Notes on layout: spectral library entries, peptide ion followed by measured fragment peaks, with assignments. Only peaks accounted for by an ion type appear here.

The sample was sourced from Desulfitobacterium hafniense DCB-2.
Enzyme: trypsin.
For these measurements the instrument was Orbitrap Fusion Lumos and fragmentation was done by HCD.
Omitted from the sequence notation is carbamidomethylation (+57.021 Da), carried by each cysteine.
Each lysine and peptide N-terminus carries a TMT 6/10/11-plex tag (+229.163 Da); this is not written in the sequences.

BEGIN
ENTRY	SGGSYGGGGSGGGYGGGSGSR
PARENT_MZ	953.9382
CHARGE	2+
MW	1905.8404
|mass/charge|int|ion|
|:-:|:-:|:-:|
|136.077|250|immonium Y|
|175.121|527|y1|
|230.172|999|tag ion|
|289.210|205|a1|
|302.148|192|y3-NH3|
|317.206|277|b1|
|431.248|395|b3|
|463.229|269|y5|
|490.288|666|a4|
|518.283|607|b4|
|653.352|467|a5|
|681.349|373|b5|
|738.370|331|b6|
|852.411|387|b8|
|909.433|354|b9|
|911.408|222|y11|
|944.936|397|precursor-H2O(2+)|
|996.471|213|b10|
|1055.459|254|y13|
|1167.534|467|b13|
|1169.500|377|y15|
|1226.526|761|y16|
END
Posterior probability: 99%

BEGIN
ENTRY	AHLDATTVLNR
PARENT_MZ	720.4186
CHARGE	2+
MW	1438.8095
|mass/charge|int|ion|
|:-:|:-:|:-:|
|110.072|249|immonium H|
|175.121|356|y1|
|223.158|140|int HL-CO|
|230.173|720|tag ion|
|251.153|141|int HL|
|272.138|197|y2-NH3|
|273.215|354|a1|
|289.165|90|y2|
|301.211|532|b1|
|366.181|89|int HLD|
|369.215|230|b5(2+)|
|385.224|100|y3-NH3|
|402.250|94|y3|
|410.276|224|a2|
|410.734|265|b6-H2O(2+)|
|438.271|545|b2|
|461.258|240|b7-H2O(2+)|
|551.357|163|b3|
|602.369|84|y5|
|666.385|528|b4|
|703.417|92|y6|
|737.422|158|b5|
|774.455|999|y7|
|820.460|85|b6-H2O|
|838.471|107|b6|
|889.483|452|y8|
|921.509|175|b7-H2O|
|939.520|122|b7|
|1002.568|400|y9|
|1139.628|318|y10|
END
Posterior probability: 99%